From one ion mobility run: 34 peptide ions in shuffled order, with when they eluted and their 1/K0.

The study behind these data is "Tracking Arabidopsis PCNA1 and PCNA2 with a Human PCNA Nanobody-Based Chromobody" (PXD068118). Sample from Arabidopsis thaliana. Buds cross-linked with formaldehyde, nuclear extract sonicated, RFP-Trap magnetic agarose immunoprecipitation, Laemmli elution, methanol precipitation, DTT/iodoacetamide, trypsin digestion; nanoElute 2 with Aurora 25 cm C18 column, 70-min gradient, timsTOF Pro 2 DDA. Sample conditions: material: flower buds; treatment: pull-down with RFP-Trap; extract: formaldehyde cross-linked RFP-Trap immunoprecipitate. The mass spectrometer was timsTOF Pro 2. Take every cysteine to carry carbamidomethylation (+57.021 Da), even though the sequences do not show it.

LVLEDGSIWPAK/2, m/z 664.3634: 58.2 min, 1/K0 0.965
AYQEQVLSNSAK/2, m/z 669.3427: 17.5 min, 1/K0 1.008
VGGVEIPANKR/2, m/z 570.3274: 16.7 min, 1/K0 0.928
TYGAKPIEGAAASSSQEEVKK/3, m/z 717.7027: 14.4 min, 1/K0 1.023
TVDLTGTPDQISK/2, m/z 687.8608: 28.7 min, 1/K0 0.970
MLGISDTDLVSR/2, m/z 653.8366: 50.2 min, 1/K0 0.956
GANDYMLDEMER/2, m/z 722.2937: 39.5 min, 1/K0 0.981
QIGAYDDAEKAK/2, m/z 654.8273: 13.6 min, 1/K0 0.974
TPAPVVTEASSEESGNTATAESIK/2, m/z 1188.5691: 29.7 min, 1/K0 1.208
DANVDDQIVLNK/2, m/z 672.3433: 29.7 min, 1/K0 0.959
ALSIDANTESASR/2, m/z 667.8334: 21.1 min, 1/K0 0.940
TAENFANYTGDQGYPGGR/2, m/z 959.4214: 28.8 min, 1/K0 1.102
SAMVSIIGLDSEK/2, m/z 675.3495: 55.1 min, 1/K0 0.958
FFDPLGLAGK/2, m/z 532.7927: 66.4 min, 1/K0 0.866
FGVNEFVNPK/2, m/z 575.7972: 43.2 min, 1/K0 0.908
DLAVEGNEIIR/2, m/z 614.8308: 41.4 min, 1/K0 0.912
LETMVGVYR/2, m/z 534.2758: 33.5 min, 1/K0 0.860
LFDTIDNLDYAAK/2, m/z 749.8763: 55.5 min, 1/K0 1.023
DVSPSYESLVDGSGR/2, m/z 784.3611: 38.5 min, 1/K0 1.009
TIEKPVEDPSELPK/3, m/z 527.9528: 24.3 min, 1/K0 0.845
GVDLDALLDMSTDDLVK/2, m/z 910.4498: 77.1 min, 1/K0 1.144
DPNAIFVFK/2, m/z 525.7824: 58.8 min, 1/K0 0.847
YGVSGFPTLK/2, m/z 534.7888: 46.4 min, 1/K0 0.853
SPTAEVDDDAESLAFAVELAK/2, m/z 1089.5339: 70.7 min, 1/K0 1.219
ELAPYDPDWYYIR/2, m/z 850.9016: 64.6 min, 1/K0 1.049
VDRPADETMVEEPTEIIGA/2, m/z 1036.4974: 55.6 min, 1/K0 1.161
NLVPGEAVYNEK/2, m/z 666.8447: 29.5 min, 1/K0 0.960
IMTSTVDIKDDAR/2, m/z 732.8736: 22.9 min, 1/K0 1.097
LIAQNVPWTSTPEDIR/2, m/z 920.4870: 54.1 min, 1/K0 1.115
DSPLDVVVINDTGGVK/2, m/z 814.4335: 60.5 min, 1/K0 1.044
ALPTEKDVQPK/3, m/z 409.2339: 15.2 min, 1/K0 0.762
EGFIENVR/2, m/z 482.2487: 27.7 min, 1/K0 0.842
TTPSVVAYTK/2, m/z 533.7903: 21.7 min, 1/K0 0.853
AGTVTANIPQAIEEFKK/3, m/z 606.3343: 52.5 min, 1/K0 0.865